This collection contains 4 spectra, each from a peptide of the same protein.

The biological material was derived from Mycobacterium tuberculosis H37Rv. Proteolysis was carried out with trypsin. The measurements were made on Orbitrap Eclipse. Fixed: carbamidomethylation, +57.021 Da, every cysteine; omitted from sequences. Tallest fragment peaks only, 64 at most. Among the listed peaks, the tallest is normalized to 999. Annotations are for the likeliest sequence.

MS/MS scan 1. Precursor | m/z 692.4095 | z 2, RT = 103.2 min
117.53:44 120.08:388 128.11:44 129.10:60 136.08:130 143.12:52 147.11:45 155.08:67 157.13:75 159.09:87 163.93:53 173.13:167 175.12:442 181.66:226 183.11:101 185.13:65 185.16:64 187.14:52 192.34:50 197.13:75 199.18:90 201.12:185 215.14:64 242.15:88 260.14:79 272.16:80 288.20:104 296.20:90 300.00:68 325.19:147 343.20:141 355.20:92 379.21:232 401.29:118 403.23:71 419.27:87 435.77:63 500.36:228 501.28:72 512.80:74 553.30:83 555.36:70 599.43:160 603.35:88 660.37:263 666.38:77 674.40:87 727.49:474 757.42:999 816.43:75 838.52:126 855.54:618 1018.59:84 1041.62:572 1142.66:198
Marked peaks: imm. W (159.09) | y1 (175.12) | internal LT-28 (187.14) | internal LT-18 (197.13) | internal LT (215.14) | b3 (242.15) | internal GLT (272.16) | y2 (288.20) | b4-18 (325.19) | b4 (343.20) | y3 (401.29) | y4 (500.36) | y8-17^2 (512.80) | y5 (599.43) | y6 (727.49) | y7-17 (838.52) | y7 (855.54) | y8 (1041.62) | y9 (1142.66)
Matches: {"AGLTWQQVVLLR": 0.99}

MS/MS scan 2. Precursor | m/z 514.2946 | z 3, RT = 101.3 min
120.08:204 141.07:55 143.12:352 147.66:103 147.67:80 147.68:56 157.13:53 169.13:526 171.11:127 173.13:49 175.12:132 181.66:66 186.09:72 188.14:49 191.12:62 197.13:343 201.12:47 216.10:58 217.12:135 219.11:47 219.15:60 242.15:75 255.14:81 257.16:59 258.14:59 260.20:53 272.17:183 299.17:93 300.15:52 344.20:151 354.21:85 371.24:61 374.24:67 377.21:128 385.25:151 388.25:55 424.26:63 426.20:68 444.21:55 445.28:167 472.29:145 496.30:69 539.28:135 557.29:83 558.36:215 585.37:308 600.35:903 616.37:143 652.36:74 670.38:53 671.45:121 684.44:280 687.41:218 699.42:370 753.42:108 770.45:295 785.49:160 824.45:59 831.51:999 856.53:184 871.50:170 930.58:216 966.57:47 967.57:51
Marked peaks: a2 (143.12) | b2 (171.11) | y1 (175.12) | y2-17 (255.14) | y4^2 (257.16) | internal AVS (258.14) | y2 (272.17) | y3 (385.25) | b5-18 (426.20) | b5 (444.21) | b6-18 (539.28) | b6 (557.29) | y5 (600.35) | b7-18 (652.36) | b7 (670.38) | y6 (699.42) | b8-18 (753.42) | y7 (770.45) | b9-18 (824.45) | y8 (871.50) | y9-18 (966.57) | y9-17 (967.57)
Matches: {"LGTDGLLTAVSQLPR": 0.99}

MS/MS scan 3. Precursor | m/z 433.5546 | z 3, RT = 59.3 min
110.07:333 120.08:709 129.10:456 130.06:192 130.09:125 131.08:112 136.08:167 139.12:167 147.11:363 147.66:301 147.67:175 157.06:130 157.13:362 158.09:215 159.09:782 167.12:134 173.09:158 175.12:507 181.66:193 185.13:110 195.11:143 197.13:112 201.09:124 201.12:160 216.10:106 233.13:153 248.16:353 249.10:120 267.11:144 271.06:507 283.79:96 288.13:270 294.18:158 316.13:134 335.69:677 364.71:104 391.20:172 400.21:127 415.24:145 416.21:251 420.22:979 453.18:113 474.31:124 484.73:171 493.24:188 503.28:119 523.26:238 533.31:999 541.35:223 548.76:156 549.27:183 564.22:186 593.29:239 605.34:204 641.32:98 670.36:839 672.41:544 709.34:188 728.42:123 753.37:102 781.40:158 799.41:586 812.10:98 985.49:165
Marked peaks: imm. H (110.07) | a2 (157.13) | y1-17 (158.09) | imm. W (159.09) | b2-18 (167.12) | internal AE-28 (173.09) | y1 (175.12) | b2 (185.13) | internal AE (201.09) | internal LS (201.12) | internal EH-18 (249.10) | internal EH (267.11) | internal EW-28 (288.13) | internal EW (316.13) | y6^2 (335.69) | y7-18^2 (391.20) | y7^2 (400.21) | y4 (420.22) | y8-17^2 (484.73) | y8^2 (493.24) | y5 (533.31) | y9-18^2 (548.76) | y9-18^2 isotope (549.27) | y10^2 (593.29) | y6 (670.36) | y7-18 (781.40) | y7 (799.41) | y8 (985.49)
Matches: {"IAEWEHLSASR": 0.99}

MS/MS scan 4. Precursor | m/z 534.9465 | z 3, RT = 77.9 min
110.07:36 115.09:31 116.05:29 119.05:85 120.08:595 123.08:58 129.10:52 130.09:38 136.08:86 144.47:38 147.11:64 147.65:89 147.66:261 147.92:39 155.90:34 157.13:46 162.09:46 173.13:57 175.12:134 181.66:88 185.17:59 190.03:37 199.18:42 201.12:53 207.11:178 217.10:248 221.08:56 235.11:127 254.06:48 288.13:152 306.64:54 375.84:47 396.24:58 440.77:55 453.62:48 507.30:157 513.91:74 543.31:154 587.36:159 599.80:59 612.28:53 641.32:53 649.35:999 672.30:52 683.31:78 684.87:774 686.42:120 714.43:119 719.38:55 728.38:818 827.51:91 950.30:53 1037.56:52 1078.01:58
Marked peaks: imm. F (120.08) | y1 (175.12) | a2 (207.11) | b2-18 (217.10) | b2 (235.11) | b3-18 (288.13) | y9^2 (543.31) | y5 (587.36) | y11^2 (649.35) | y12^2 (684.87) | y6 (686.42) | y13-18^2 (719.38) | y13^2 (728.38)
Matches: {"FSAPDRQDVGELLR": 0.99}

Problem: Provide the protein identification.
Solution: NAD-specific glutamate dehydrogenase (gdh, O53203).